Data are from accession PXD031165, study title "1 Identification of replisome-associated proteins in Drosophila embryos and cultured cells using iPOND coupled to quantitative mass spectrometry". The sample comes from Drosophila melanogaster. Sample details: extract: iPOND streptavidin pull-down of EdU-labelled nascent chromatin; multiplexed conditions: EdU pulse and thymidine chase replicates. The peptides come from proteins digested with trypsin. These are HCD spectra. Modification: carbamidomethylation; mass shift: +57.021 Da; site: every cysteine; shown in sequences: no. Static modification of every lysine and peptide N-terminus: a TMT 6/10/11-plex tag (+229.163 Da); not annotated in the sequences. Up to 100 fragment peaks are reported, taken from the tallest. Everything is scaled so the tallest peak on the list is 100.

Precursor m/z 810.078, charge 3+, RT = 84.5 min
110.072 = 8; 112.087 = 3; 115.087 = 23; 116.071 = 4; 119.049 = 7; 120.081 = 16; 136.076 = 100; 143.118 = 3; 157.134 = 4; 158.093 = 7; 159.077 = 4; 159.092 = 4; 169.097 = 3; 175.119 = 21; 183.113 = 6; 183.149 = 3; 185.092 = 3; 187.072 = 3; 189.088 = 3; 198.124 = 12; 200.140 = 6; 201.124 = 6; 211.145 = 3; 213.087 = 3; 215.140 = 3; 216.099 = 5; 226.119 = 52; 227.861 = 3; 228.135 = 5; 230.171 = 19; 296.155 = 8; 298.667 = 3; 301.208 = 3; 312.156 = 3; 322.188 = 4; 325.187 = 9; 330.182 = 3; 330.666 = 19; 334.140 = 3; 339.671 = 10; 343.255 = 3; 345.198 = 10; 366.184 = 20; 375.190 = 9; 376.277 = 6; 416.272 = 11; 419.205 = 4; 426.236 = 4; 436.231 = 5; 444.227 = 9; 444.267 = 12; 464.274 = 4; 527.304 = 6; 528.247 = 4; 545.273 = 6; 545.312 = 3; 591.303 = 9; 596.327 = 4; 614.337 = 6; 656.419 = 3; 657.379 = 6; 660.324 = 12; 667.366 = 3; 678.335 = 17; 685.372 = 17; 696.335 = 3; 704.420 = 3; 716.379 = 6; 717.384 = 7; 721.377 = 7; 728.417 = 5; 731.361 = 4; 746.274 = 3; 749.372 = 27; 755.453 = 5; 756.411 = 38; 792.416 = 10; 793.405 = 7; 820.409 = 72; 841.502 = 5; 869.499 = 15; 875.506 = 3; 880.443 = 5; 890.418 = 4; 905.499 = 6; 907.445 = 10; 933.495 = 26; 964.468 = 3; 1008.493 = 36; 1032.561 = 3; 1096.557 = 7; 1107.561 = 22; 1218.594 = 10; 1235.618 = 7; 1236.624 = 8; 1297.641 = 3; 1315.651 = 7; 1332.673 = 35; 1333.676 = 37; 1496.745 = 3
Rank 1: DVM(ox)SAALYPQVTND(-h2o)FLNFR [0.85]
Mods: oxidation on M3 and dehydration on D14
Formula: C107[13C]4H167N26[15N]O32S
Share of listed intensity explained: 75%
Bond coverage: 16 of 18
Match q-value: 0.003
Measured neutral mass: 2427.212 Da
What each peak is: Imm-Y 136.076; b6 820.409; int(PQ) 226.119; b6-CH4SO 756.411; y11 isotope 1333.676; y8 1008.493; y11 1332.673; b5 749.372; b7 933.495; y9 1107.561; y1 175.119; intact tag 230.171; b5-CH4SO 685.372; b4 678.335; Imm-F 120.081; b7-CH4SO 869.499; b4-H2O 660.324; b2 444.267; int(PQ-CO) 198.124; a2 416.272; b1 345.198; y7 907.445; a6 792.416; y10-NH3 1218.594; b3 591.303; int(PQV) 325.187; y10 isotope 1236.624; b8 1096.557; y6 793.405; y10 1235.618; a5 721.377; y1-NH3 158.093; y11-NH3 1315.651; b4-CH4SO 614.337; int(VT) 201.124; a7 905.499; int(QV-CO) 200.140; int(VT-H2O) 183.113; b3-CH4SO 527.304; int(QV) 228.135; y3 436.231; int(TN) 216.099; int(SA) 159.077; int(PQVT) 426.236; y2 322.188; y3-NH3 419.205; b5-H2O 731.361; y7-NH3 890.418; b8-CH4SO 1032.561; Imm-R-NH3 112.087